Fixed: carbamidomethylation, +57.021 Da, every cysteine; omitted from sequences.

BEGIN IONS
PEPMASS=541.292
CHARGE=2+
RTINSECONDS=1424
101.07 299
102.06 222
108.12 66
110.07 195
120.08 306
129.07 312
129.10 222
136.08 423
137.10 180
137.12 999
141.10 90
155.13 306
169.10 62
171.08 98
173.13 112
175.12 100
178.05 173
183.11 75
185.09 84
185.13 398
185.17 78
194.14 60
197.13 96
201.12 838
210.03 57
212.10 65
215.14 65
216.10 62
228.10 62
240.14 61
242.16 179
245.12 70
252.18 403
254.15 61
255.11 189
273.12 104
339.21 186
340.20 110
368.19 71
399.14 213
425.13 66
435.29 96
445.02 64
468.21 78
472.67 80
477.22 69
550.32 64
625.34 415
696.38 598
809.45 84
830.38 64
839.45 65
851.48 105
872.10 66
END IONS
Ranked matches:
#1 GAGSIAGASASPK[Label:13C(6)15N(2)] (confidence 99%)
PTMs: a heavy SILAC label on K13 | Elemental formula: C38[13C]6H76N12[15N]2O17 | Intensity explained: 43% | Bonds covered: 7 of 12 | Source protein: Desmoplakin (DSP, P15924) | Protein positions: 2014-2026 | Neutral mass: 1080.569 Da | Stretches of unproven order: G1-A2, G3-S4, G7-A10
Peak identities:
m/z 137.12: y1-H2O
m/z 696.38: y8
m/z 625.34: y7
m/z 252.18: y2
m/z 129.07: b2
m/z 155.13: y1
m/z 101.07: a2
m/z 255.11: b4-H2O
m/z 339.21: y3
m/z 273.12: b4
m/z 809.45: y9
m/z 368.19: b5-H2O
m/z 245.12: a4
m/z 550.32: y6-H2O
m/z 216.10: int AGS

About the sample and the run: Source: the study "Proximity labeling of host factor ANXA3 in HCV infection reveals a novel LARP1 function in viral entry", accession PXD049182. SILAC-labeled Huh7.5 cells, biotin labeling, streptavidin pull-down of mixed light/heavy lysates, SDS-PAGE and in-gel trypsin digestion; nanoAcquity C18 60 min gradient, Q Exactive DDA top15 HCD. Sample details: organism: Homo sapiens; hepatitis C virus; strain: Huh7.5; material: cell lysate streptavidin pull-down; extract: biotinylated proteins, streptavidin enrichment, in-gel trypsin digest. Proteins were cut into peptides with trypsin. Precursors were fragmented using HCD; instrument: Q Exactive.